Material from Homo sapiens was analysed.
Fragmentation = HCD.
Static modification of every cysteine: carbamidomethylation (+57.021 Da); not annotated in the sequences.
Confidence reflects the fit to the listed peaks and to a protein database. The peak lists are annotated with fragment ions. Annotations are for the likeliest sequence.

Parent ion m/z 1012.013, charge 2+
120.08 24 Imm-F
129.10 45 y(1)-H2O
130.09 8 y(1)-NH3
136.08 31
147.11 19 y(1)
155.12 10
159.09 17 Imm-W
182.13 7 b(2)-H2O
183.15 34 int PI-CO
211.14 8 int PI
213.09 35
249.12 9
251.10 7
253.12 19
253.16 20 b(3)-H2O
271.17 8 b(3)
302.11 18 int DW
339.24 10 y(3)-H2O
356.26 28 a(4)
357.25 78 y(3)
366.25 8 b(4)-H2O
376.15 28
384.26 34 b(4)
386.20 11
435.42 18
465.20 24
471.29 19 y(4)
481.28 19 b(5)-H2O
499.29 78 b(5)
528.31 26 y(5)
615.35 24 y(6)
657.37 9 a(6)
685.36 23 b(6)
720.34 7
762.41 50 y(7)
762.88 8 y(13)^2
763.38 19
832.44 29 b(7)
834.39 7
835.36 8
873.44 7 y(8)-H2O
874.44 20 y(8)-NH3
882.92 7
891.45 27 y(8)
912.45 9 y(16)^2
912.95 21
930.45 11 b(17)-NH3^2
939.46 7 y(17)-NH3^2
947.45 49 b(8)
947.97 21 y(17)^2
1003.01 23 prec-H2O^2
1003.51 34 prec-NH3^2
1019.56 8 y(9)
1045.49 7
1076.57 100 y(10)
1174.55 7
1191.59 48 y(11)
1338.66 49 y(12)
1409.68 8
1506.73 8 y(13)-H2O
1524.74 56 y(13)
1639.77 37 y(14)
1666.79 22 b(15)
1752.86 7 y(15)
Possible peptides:
1. KAAIDWFDGKEFSGNPIK	almost certain
Mods: none
Intensity explained: 81%
Precursor neutral mass: 2022.011 Da
Stretches of unproven order: P16-I17